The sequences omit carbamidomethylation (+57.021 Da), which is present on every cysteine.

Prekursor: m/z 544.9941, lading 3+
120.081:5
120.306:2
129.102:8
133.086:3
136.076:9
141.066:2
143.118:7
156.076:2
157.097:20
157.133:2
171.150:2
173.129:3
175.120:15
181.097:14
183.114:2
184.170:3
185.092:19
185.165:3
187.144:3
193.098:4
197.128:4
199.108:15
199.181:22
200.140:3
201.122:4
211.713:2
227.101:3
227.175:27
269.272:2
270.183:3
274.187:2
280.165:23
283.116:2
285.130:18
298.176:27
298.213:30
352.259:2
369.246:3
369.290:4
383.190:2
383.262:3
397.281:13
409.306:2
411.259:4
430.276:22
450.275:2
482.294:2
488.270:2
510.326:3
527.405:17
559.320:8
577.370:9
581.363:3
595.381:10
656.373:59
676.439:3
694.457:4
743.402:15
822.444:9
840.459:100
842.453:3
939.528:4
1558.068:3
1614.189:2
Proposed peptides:
1. ILAVPTVVPSPEGVVR	99%
Formula: C75H129N19O21; Calculated mass: 1631.9610 Da; Matched intensity: 79%; Bonds covered: 12 of 15
Matched peaks: {"129.102": "GV-CO internal", "157.097": "GV internal", "173.129": "TV-CO internal", "175.120": "y1", "181.097": "PT-H2O internal", "183.114": "TV-H2O internal", "185.092": "PS internal", "197.128": "VP internal", "199.108": "PT internal", "199.181": "a2", "201.122": "TV internal", "227.101": "PE internal", "227.175": "b2", "274.187": "y2", "280.165": "y5++", "298.176": "VPT internal", "298.213": "b3", "383.190": "PEGV internal", "397.281": "b4", "430.276": "y4", "559.320": "y5", "577.370": "b6-H2O", "595.381": "b6", "656.373": "y6", "676.439": "b7-H2O", "694.457": "b7", "743.402": "y7", "822.444": "y8-H2O", "840.459": "y8", "939.528": "y9"}

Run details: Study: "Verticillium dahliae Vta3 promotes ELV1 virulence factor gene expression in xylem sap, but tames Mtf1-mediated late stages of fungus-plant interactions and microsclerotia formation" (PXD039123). Species of origin: Verticillium dahliae JR2. Experimental condition: strain: JR2; material: mycelium; medium: potato dextrose medium; time: 5 days growth; extract: GFP-Trap pull-down eluate. enzyme=trypsin. The data come from Q Exactive HF. Note that fragments of known charge are reported as if singly charged.